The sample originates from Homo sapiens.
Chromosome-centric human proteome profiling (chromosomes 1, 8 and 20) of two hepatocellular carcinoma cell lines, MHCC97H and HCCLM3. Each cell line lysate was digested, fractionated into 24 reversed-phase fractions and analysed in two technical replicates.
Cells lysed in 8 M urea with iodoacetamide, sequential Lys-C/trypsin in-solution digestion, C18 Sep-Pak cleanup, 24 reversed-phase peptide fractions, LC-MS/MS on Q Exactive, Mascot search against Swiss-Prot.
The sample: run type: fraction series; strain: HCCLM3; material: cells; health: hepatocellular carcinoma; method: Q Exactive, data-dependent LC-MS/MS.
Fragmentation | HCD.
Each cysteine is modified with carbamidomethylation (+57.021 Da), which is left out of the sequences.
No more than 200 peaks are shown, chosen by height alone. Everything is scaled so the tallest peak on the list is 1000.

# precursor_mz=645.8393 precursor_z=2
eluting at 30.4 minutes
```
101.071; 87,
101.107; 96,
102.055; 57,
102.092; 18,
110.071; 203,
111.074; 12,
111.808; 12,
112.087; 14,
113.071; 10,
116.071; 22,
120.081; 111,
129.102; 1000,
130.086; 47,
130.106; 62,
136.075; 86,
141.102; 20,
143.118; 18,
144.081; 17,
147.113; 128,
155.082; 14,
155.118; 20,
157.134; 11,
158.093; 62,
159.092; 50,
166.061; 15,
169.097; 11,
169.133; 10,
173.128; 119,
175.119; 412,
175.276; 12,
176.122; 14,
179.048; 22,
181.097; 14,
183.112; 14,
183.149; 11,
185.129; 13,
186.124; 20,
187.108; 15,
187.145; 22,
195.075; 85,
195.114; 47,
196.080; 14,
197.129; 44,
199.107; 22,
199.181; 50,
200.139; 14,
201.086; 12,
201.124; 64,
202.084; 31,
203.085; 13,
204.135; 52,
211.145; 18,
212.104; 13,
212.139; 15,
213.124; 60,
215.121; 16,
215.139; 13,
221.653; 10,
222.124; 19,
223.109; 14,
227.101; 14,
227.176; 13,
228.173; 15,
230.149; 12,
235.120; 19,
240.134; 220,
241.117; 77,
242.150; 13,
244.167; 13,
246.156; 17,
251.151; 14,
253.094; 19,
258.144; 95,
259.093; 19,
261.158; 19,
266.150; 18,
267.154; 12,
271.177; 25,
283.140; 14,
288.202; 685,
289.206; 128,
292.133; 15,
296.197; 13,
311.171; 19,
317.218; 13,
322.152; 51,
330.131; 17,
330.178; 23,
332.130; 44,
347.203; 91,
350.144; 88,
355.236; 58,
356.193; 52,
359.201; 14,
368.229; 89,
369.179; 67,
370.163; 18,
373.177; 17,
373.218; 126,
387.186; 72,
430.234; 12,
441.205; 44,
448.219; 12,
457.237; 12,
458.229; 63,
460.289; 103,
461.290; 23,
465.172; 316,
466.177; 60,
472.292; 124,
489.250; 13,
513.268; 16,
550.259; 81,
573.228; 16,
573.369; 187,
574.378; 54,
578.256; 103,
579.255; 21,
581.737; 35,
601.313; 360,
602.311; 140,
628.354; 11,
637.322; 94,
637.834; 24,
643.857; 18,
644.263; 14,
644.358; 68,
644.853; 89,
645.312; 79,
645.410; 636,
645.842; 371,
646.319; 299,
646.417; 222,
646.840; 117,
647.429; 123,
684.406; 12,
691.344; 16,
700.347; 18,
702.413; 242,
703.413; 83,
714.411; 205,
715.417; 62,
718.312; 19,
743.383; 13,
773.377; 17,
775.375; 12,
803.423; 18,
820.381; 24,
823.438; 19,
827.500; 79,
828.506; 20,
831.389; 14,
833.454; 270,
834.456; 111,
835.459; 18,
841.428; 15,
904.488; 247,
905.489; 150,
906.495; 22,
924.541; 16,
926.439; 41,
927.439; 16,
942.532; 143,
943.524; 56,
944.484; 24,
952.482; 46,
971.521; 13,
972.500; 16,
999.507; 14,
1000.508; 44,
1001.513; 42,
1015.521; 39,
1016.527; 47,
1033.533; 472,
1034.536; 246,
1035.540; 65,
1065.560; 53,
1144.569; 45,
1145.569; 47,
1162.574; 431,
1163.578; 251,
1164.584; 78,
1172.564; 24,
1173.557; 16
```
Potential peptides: {"KEEAMEILTAR": "99%"}
Mods: none
Molecular formula: C54H95N15O19S
Calculated mass: 1289.6649 Da
Explained intensity: 37%
Bonds covered: 10 of 10
Taxon: Homo sapiens
Observed mass: 1289.664 Da
Order not fixed by the main ion series: none
Identified fragments: 175.119 is y1 +R, 246.156 is y2 +A, 347.203 is y3 +T, 460.289 is y4 +L, 573.369 is y5 +I, 702.413 is y6 +E, 833.454 is y7 +M, 904.488 is y8 +A, 1033.533 is y9 +E, 1162.574 is y10 +E, 258.144 is b2 +KE, 387.186 is b3 +E, 458.229 is b4 +A, 718.312 is b6 +ME, 831.389 is b7 +I, 944.484 is b8 +L, 158.093 is y1-NH3, 330.178 is y3-NH3, 684.406 is y6-H2O, 1015.521 is y9-H2O, 1144.569 is y10-H2O, 240.134 is b2-H2O, 241.117 is b2-NH3, 369.179 is b3-H2O, 370.163 is b3-NH3, 101.107 is a1, 230.149 is a2, 637.322 is precursor-NH3(2+), 645.842 is precursor(2+), 330.131 is internal EEA, 102.055 is immonium E, 112.087 is immonium R-NH3, 176.122 is y1 iso1, 461.290 is y4 iso1, 703.413 is y6 iso1, 834.456 is y7 iso1, 835.459 is y7 iso2, 905.489 is y8 iso1, 906.495 is y8 iso2, 1016.527 is y9-H2O iso1, 1034.536 is y9 iso1, 1035.540 is y9 iso2, 1145.569 is y10-H2O iso1, 1163.578 is y10 iso1, 1164.584 is y10 iso2